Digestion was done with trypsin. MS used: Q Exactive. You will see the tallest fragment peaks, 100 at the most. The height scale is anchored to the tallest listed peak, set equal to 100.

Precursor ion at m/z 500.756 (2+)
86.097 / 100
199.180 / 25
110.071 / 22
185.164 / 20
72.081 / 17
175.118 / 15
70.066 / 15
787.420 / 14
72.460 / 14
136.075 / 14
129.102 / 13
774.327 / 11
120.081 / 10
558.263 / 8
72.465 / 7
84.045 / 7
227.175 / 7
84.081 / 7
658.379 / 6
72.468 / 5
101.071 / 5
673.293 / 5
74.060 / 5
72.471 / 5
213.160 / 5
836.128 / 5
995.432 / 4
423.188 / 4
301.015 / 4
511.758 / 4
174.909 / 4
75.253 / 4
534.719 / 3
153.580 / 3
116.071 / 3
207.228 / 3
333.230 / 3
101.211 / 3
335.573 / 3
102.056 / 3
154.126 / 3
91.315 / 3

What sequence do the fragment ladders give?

Converting the precursor at m/z 500.756 (2+) to neutral mass gives 999.497 Da.

y fragments, read from the C-terminus, starting with one water and one proton (19.018):
y1 175.118: +156.100 = R
y(n) 558.263: +383.145 = an unresolved gap
y(n) 673.293: +115.030 = D
y(n) 774.327: +101.034 = T
Whole peptide (MH+) minus the last y ion: 226.18 = a mass that would fit L/I + L/I

The steps fix [226.18]TD[383.145]R, where a mass stands for residues that they leave open.

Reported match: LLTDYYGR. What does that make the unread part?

The gap of 226.18 is LL, calculated 226.168.
The gap of 383.145 is YYG, calculated 383.148.
Its calculated mass is 999.503 Da, and the precursor gives 999.497.

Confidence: confident, 99%
Assigned peaks:
175.118	y(1)
558.263	y(4)
673.293	y(5)
774.327	y(6)
227.175	b(2)
199.180	a(2)
74.060	imm T
86.097	imm L/I
136.075	imm Y